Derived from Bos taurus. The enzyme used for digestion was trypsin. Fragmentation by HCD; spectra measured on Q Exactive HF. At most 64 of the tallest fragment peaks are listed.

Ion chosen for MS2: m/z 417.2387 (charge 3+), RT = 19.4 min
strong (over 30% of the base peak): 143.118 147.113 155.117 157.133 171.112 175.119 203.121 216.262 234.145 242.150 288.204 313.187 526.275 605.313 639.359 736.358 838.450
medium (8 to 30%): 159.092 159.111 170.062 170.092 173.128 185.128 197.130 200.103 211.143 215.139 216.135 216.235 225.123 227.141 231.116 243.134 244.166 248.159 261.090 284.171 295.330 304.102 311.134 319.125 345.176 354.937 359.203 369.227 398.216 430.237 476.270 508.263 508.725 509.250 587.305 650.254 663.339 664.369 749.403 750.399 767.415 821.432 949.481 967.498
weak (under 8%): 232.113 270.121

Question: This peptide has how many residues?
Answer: It has 11 residues.

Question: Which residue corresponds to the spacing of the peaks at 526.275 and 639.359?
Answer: A difference of 113.084 is observed; it matches leucine or isoleucine (L/I), residue mass 113.084.

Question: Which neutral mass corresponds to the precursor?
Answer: 1248.694 Da [(m/z − 1.00728) × 3].

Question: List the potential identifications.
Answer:
- VALQAQIQNHK	0.99

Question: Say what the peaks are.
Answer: y1 147.11 | y2 284.17 | y3 398.22 | y4 526.28 | y5 639.36 | y6 767.42 | y7 838.45 | b2 171.11 | y4-H2O 508.26 | y4-NH3 509.25 | y6-NH3 750.40 | y7-NH3 821.43 | y8-NH3 949.48 | a2 143.12 | int ALQ 313.19

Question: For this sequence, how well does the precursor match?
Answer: The calculated value is m/z 417.2386, and the resulting error is +0.3 ppm.

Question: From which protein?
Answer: Nesprin-2 (SYNE2, F1MF78), residues 4775 to 4785.